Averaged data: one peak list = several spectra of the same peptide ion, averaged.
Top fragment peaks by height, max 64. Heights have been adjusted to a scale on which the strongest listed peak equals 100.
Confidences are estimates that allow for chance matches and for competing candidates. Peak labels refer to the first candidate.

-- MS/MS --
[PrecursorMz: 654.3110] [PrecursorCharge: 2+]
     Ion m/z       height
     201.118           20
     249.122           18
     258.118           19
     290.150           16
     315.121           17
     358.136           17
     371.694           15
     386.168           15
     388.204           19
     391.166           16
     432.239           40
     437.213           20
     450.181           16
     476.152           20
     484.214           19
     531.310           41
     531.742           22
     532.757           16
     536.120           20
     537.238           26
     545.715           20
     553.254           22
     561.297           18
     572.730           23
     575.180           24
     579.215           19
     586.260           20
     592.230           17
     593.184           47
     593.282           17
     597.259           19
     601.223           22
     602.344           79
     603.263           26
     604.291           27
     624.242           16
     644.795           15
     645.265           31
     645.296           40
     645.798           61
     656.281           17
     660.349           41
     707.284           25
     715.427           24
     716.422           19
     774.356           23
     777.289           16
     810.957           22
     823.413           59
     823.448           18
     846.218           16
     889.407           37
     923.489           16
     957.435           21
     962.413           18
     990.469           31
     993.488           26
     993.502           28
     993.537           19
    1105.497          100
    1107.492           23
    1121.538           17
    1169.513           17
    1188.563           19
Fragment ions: 432.239 = y4 | 531.310 = y5 | 602.344 = y6 | 715.427 = y7 | 990.469 = y9 | 1105.497 = y10 | 553.254 = y10^2 | 593.184 = b5 | 777.289 = b7 | 1188.563 = y11-18 | 575.180 = b5-18 | 645.296 = parent-18^2 | 645.798 = parent-17^2 | 716.422 = y7 13C
Possible peptides:
#1 TTDN(+0.98)C(+57.02)IAVLGDK	near certain
Molecular formula: C53H90N14O22S | Bonds covered: 6 of 11

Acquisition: The sample under study is from Zea mays. Fragmentation: CID.